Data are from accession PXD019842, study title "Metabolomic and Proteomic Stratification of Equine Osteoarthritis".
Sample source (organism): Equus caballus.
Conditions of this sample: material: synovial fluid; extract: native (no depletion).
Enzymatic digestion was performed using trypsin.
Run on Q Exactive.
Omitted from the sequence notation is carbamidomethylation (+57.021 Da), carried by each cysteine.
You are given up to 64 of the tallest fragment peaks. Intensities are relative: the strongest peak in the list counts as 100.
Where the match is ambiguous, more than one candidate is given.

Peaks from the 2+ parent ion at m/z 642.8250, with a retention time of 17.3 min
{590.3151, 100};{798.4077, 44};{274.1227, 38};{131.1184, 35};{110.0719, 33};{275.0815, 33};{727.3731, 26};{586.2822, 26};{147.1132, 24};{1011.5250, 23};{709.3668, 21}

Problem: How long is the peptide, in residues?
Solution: Number of residues: 12.

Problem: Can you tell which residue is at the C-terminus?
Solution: Lysine, written K.

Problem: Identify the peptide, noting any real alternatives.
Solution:
  ICNVAHPASSTK (secure, 99%)

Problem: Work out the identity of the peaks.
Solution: 147.1132 [y1]; 590.3151 [y6]; 727.3731 [y7]; 798.4077 [y8]; 1011.5250 [y10]; 586.2822 [y11^2+]; 274.1227 [b2]; 709.3668 [y7-18]; 275.0815 [internal CN]; 110.0719 [Imm-H]

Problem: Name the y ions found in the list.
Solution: y1, y6, y7, y8, y10 and y11.

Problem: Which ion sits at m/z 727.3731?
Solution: m/z 727.3731 represents y7, namely the last 7 residues (HPASSTK), charge 1+.

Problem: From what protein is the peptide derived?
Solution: Ig-like domain-containing protein (H9GZT5), residues 178 to 189; number of other genes with the same peptide: 2.

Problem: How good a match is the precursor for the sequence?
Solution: From the calculated m/z, 642.8219, an error of +4.8 ppm follows.